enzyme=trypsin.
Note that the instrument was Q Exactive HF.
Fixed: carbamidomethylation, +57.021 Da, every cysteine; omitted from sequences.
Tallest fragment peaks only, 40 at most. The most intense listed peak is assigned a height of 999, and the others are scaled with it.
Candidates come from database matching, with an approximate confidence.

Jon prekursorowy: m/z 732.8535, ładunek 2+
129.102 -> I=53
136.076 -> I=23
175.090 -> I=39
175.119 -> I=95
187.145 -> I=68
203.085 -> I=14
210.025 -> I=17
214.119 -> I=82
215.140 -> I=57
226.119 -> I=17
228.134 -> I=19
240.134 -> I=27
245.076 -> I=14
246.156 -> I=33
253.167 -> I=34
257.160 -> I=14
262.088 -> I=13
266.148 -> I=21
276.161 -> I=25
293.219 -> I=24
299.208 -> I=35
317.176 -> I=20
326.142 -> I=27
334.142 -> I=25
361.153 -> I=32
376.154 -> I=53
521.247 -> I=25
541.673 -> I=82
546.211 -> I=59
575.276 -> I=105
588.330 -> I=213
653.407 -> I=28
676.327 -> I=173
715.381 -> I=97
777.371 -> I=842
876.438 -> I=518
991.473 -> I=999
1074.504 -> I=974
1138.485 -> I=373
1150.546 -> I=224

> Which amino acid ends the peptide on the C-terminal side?
It is arginine (R).

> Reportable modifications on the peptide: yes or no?
Yes, it is modified: oxidation on M5.

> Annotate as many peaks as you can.
991.473 -> y9 | 1074.504 -> y10-CH4SO | 777.371 -> y7 | 876.438 -> y8 | 1138.485 -> y10 | 676.327 -> y6 | 575.276 -> y5 | 175.119 -> y1 | 214.119 -> b3 | 376.154 -> int. IM(+15.99)D | 246.156 -> y2

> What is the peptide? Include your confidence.
GGVIM(+15.99)DVTTAEEAR
ID confidence: near certain

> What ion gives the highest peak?
m/z 991.473 is labelled y9, which refers to the last 9 residues (DVTTAEEAR), charge 1+.

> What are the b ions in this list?
b3.

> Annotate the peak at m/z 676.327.
m/z 676.327 is due to y6, that is, the last 6 residues (TAEEAR), charge 1+.